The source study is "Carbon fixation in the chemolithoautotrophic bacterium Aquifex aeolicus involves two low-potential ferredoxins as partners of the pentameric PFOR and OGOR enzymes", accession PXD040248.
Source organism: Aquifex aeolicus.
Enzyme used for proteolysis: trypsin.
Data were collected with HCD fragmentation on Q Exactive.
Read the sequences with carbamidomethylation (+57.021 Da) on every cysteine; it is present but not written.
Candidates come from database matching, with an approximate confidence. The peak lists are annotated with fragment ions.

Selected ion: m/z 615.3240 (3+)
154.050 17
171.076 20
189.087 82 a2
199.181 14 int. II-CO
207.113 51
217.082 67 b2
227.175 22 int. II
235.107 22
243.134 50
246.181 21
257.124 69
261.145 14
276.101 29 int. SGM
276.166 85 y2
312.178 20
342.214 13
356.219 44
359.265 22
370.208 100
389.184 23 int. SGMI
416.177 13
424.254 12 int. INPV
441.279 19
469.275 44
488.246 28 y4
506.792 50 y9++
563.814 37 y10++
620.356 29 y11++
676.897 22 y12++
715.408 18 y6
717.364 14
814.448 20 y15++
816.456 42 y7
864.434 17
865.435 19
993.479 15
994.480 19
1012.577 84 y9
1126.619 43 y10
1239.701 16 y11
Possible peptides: {"SESGMIINPVTVKPDTR": 0.99}
Modifications: none
Monoisotopic mass: 1842.9509 Da
Precursor error: -0.4 ppm
Backbone bonds with an ion: 9 of 16
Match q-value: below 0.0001
From protein: Inosine-5'-monophosphate dehydrogenase (guaB, O67820)
Protein positions: 92-108
Observed mass: 1842.950 Da